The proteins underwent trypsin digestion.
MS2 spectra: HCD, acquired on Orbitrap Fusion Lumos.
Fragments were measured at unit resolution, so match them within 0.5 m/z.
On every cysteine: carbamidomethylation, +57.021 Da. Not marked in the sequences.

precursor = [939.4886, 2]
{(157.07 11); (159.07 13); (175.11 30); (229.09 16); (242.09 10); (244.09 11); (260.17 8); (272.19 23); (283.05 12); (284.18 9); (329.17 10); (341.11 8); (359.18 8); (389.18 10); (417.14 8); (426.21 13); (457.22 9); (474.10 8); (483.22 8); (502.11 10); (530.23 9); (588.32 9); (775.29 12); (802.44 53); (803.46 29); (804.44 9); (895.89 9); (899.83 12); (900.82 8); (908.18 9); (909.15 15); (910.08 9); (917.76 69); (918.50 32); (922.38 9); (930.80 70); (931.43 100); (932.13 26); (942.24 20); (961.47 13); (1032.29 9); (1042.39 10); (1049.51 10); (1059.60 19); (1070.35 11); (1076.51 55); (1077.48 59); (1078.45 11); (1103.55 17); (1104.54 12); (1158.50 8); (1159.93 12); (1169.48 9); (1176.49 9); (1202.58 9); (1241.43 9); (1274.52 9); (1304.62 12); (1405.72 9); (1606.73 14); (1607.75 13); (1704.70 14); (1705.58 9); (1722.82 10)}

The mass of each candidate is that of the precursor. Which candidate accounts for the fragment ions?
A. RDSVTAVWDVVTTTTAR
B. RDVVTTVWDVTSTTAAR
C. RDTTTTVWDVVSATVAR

It is C, RDTTTTVWDVVSATVAR.

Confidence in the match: 99%
Peak annotations:
175.11	y1+
802.44	y8+
1103.55	y10+
1202.58	y11+
1606.73	y15+
272.19	b2+
474.10	b4+
775.29	b7+
961.47	b8+
1076.51	b9+
588.32	b10++
1274.52	b11+
157.07	y1-H2O+
229.09	y2-NH3+
457.22	b4-NH3+
1158.50	b10-NH3+
244.09	a2+
930.80	parent-H2O++
931.43	parent-NH3++
159.07	immonium W
803.46	y8+ iso1
1104.54	y10+ iso1
1607.75	y15+ iso1